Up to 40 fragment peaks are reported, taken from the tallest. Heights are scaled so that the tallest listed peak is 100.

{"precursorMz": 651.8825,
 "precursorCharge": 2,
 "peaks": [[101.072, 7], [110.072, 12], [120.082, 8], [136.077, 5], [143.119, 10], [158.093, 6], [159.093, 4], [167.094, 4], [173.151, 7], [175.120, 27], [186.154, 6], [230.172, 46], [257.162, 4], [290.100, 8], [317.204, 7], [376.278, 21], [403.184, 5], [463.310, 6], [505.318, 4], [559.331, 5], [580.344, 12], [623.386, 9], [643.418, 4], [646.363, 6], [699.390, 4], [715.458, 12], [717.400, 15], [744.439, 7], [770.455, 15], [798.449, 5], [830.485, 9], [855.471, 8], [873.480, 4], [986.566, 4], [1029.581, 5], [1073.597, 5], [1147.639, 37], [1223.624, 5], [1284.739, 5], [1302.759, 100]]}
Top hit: [TMT6plex]-SLESAIQAVR, confident
Precursor mass error: -0.1 ppm | Explained intensity: 56% | Bond coverage: 8 of 9 | Protein: Chaperone protein ClpB (clpB1, Q0K9H5) | Taxon: Cupriavidus necator | Precursor neutral mass: 1301.750 Da | Order not shown by the fragments: Q7-A8
Ions assigned: y1 (175.120), y7 (744.439), y8 (873.480), y9 (986.566), b1 (317.204), b3 (559.331), b4 (646.363), b5 (717.400), b6 (830.485), b8 (1029.581), y1-NH3 (158.093), y2-NH3 (257.162), y8-H2O (855.471), b5-H2O (699.390), parent (1302.759), imm(Q) (101.072), intact tag (230.172)

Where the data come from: The analysed material came from Cupriavidus necator H16. Cells lysed in urea or heated over a 30–100 °C gradient then lysed; tryptic digestion, TMT-10plex labelling for thermal profiling; nano-LC C18, 300 min gradient; Q Exactive positive mode, top-12 DDA HCD; MaxQuant search. Experimental condition: strain: H16; material: cells. The digestion used trypsin. The spectra were recorded on Q Exactive. Charge deconvolution was applied to those fragments whose charge was readable.